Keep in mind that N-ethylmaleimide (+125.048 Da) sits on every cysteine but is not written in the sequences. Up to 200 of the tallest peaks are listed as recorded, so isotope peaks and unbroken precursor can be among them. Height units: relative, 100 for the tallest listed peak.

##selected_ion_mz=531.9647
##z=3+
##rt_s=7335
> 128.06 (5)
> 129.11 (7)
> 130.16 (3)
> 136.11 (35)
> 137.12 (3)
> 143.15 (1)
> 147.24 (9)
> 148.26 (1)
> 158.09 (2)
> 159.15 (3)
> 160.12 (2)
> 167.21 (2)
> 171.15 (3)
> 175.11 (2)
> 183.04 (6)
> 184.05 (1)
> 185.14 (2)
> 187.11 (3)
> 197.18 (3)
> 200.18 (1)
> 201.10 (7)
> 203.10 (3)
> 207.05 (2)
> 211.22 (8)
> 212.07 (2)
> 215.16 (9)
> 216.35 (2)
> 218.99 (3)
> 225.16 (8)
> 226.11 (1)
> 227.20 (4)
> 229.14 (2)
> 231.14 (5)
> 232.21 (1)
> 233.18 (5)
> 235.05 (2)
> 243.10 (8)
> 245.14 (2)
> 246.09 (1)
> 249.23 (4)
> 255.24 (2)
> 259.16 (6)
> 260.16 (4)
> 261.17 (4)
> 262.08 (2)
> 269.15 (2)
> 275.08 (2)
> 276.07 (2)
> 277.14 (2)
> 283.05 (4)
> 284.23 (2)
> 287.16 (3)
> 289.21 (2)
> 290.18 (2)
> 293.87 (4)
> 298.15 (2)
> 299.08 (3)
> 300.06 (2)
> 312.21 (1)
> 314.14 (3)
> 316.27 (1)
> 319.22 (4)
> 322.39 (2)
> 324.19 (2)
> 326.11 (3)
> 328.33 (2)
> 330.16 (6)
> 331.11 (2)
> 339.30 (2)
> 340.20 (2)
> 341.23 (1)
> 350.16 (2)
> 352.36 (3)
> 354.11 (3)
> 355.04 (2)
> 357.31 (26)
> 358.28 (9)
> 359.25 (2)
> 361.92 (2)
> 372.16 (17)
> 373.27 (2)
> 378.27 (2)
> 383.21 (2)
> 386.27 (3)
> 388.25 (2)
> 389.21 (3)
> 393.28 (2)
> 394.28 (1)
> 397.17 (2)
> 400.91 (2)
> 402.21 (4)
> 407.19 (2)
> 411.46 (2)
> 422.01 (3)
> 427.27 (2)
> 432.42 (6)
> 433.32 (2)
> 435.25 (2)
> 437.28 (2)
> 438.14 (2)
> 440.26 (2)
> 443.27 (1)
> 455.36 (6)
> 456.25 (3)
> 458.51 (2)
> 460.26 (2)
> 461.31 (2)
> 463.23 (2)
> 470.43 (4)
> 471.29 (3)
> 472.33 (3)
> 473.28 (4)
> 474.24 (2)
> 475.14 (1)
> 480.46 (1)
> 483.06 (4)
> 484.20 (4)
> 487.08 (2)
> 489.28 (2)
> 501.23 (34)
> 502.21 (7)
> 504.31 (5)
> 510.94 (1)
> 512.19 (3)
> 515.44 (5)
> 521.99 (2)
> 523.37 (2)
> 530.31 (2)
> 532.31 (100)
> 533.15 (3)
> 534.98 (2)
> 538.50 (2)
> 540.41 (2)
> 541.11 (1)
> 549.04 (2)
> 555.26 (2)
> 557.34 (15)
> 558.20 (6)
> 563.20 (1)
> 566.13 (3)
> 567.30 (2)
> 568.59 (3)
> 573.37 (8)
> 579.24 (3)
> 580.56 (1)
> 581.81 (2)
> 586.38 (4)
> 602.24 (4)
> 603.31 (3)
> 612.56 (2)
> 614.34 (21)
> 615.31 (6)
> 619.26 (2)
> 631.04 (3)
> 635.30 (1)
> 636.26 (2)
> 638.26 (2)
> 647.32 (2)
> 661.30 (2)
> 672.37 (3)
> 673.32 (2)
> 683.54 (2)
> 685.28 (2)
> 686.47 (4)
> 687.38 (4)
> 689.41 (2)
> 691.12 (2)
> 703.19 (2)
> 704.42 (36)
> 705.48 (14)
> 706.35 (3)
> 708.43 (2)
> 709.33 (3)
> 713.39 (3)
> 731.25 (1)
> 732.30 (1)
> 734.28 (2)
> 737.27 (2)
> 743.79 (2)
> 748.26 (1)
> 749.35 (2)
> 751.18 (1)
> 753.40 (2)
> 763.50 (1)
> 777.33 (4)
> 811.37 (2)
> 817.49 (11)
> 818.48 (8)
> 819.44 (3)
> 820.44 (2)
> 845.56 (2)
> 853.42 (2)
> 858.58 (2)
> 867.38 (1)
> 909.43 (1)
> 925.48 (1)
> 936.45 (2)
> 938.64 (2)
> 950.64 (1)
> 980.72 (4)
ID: [+42.0106]-SLEEIYLFSLPIK
Estimated confidence: probable
Next best: nothing close
PTMs: acetylation on the N-terminus
Molecular formula: C77H120N14O22
Calculated monoisotopic mass: 1592.8702 Da
Precursor error: +1.3 ppm
Fragment matches: 129.11 is y1-H2O; 136.11 is Imm-Y; 147.24 is y1; 215.16 is a2; 243.10 is b2; 260.16 is y2; 354.11 is b3-H2O; 357.31 is y3; 358.28 is y3 isotope; 372.16 is b3; 373.27 is b3 isotope; 389.21 is b6++; 470.43 is y4; 501.23 is b4; 502.21 is b4 isotope; 557.34 is y5; 558.20 is y5 isotope; 614.34 is b5; 615.31 is b5 isotope; 704.42 is y6; 705.48 is y6 isotope; 777.33 is b6; 817.49 is y7; 818.48 is y7 isotope

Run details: Species listed for the study: Homo sapiens and Mus musculus. Experimental condition: extract: in-gel tryptic digest. The protease here was trypsin. Mass spectrometer: Orbitrap Fusion Lumos. Fragmentation method: HCD. Fragments were measured at unit resolution, so match them within 0.5 m/z.